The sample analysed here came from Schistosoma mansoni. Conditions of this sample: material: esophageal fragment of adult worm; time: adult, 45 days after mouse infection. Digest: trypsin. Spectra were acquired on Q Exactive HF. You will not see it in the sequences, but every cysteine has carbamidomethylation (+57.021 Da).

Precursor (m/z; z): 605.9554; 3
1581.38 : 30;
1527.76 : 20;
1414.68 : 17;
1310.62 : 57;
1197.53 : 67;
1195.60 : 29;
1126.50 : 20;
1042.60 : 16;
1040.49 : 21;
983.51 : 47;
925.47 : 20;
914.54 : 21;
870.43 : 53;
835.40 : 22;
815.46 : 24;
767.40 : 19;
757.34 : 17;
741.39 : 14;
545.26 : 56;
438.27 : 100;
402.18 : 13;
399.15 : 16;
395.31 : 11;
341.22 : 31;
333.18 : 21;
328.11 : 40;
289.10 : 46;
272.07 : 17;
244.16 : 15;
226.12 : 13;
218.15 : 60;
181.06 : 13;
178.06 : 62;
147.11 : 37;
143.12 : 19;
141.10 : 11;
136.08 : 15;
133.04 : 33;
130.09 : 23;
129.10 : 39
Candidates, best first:
- CQLAIDRGDELPDDAK (prob. 90%)
Modifications: only the fixed ones; Chemical formula: C74H122N22O29S; Error: -1.4 ppm; Bond coverage: 6 of 15; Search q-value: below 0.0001; Residues whose order the peaks leave open: C1-Q2, A4-L11, P12-D13
Fragment assignments:
1581.38 : 30 (none);
1527.76 : 20 (y14+);
1414.68 : 17 (y13+);
1310.62 : 57 (none);
1197.53 : 67 (none);
1195.60 : 29 (none);
1126.50 : 20 (none);
1042.60 : 16 (none);
1040.49 : 21 (none);
983.51 : 47 (none);
925.47 : 20 (none);
914.54 : 21 (none);
870.43 : 53 (none);
835.40 : 22 (none);
815.46 : 24 (none);
767.40 : 19 (none);
757.34 : 17 (none);
741.39 : 14 (none);
545.26 : 56 (y5+);
438.27 : 100 (none);
402.18 : 13 (b3+);
399.15 : 16 (int. PDDA);
395.31 : 11 (none);
341.22 : 31 (none);
333.18 : 21 (y3+);
328.11 : 40 (int. PDD);
289.10 : 46 (b2+);
272.07 : 17 (b2-NH3+);
244.16 : 15 (none);
226.12 : 13 (none);
218.15 : 60 (y2+);
181.06 : 13 (none);
178.06 : 62 (none);
147.11 : 37 (y1+);
143.12 : 19 (none);
141.10 : 11 (none);
136.08 : 15 (none);
133.04 : 33 (a1+);
130.09 : 23 (y1-NH3+);
129.10 : 39 (y1-H2O+)
Probably co-isolated: APQVYTIPPPK, 2+, precursor 605.84. Ions: y2+ (244.16), y3+ (341.22), y4+ (438.27), y7+ (815.46), y8+ (914.54), y9+ (1042.60)